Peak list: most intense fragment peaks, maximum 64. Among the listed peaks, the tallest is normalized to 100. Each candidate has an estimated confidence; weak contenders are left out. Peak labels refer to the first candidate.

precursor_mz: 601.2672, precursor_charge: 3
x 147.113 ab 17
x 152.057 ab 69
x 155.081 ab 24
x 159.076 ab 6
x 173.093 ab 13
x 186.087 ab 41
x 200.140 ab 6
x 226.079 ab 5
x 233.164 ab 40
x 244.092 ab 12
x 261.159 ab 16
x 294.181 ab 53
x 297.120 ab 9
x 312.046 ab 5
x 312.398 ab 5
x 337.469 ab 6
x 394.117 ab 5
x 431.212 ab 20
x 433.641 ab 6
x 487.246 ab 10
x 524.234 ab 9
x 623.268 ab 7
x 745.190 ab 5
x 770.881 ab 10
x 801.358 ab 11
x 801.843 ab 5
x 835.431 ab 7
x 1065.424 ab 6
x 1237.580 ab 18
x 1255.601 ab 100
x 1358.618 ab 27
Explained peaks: 147.11 y1 +K, 294.18 y2 +F, 524.23 y4 +DD, 623.27 y10^2+, 1358.62 y11 +L, 801.36 y13^2+ +NE, 297.12 b3-H2O, 173.09 a2
Likeliest peptide: EANELRESGEYDDFK (90%)
Chemical formula: C76H112N20O31
Theoretical neutral mass: 1800.7802 Da
Precursor error: -0.3 ppm
Source protein: Wings apart-like protein homolog 1 (wapl-1, H2L0H5)
Location: 220-234
Protein's organism: Caenorhabditis elegans
Stretches of unproven order: E1-A2, N3-E4, R6-Y11

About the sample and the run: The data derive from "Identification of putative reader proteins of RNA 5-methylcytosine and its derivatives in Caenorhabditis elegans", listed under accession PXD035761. Species sampled: Caenorhabditis elegans. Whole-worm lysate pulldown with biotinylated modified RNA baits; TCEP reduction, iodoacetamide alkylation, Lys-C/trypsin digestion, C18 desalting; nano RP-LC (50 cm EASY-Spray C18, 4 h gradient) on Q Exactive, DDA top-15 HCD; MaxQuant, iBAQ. Sample conditions: material: whole worm lysate, RNA bait pulldown; time: gravid adult; medium: NGM plates with E. coli HB101. Cleaved with trypsin. Spectra from Q Exactive. Fragments with a clear isotope pattern were recalculated as singly charged ions.